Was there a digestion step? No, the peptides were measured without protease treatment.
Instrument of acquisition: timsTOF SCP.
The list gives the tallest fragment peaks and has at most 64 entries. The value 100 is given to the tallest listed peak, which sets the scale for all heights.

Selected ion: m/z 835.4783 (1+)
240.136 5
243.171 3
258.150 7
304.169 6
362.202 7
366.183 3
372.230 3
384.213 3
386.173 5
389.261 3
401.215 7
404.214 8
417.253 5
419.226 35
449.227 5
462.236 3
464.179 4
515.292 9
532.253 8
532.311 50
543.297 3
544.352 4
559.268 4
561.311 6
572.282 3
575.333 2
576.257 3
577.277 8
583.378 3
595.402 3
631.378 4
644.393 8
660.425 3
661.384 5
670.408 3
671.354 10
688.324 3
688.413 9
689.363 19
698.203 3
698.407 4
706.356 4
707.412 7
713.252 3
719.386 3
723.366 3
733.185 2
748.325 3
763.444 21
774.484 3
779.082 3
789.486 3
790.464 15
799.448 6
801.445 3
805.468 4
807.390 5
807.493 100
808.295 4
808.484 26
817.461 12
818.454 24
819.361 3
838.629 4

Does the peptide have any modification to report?
No reportable modification.

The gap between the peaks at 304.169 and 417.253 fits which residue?
The difference is 113.084, which corresponds to leucine or isoleucine (L/I), residue mass 113.084.

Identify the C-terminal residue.
That is lysine (K).

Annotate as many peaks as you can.
| m/z | ion |
|---|---|
| 362.202 | y3 +SQK |
| 419.226 | y4 +G |
| 532.311 | y5 +I |
| 631.378 | y6 +V |
| 688.413 | y7 +G |
| 304.169 | b3 +FGV |
| 417.253 | b4 +I |
| 561.311 | b6 +GS |
| 689.363 | b7 +Q |
| 401.215 | y4-H2O |
| 515.292 | y5-NH3 |
| 670.408 | y7-H2O |
| 543.297 | b6-H2O |
| 671.354 | b7-H2O |
| 389.261 | a4 |
| 817.461 | precursor-H2O |
| 818.454 | precursor-NH3 |
| 240.136 | internal IGS-H2O |
| 258.150 | internal IGS |

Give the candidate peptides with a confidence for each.
FGVIGSQK
Confidence: 99%
Competing matches: n/a